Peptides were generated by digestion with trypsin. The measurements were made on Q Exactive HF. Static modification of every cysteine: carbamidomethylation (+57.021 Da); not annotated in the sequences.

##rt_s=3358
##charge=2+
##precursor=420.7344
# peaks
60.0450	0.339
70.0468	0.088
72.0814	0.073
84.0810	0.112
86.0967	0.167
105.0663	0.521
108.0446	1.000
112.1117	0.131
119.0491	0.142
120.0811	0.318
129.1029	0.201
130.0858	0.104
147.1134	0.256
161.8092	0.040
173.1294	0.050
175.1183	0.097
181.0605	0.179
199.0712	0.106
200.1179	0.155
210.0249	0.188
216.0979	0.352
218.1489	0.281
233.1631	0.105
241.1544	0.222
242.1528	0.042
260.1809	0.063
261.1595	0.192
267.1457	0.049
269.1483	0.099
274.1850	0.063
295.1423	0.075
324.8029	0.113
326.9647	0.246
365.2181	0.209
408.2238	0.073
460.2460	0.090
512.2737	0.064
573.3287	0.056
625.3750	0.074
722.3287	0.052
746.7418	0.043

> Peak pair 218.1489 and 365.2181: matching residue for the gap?
The match is phenylalanine (F): gap 147.0692, residue mass 147.0684.

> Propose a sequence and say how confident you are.
SQLFFAK, very likely

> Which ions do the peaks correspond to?
60.0450 a1 | 84.0810 imm K-NH3 | 86.0967 imm L/I | 120.0811 imm F | 129.1029 y1-H2O | 130.0858 y1-NH3 | 147.1134 y1 | 199.0712 b2-NH3 | 216.0979 b2 | 218.1489 y2 | 365.2181 y3 | 625.3750 y5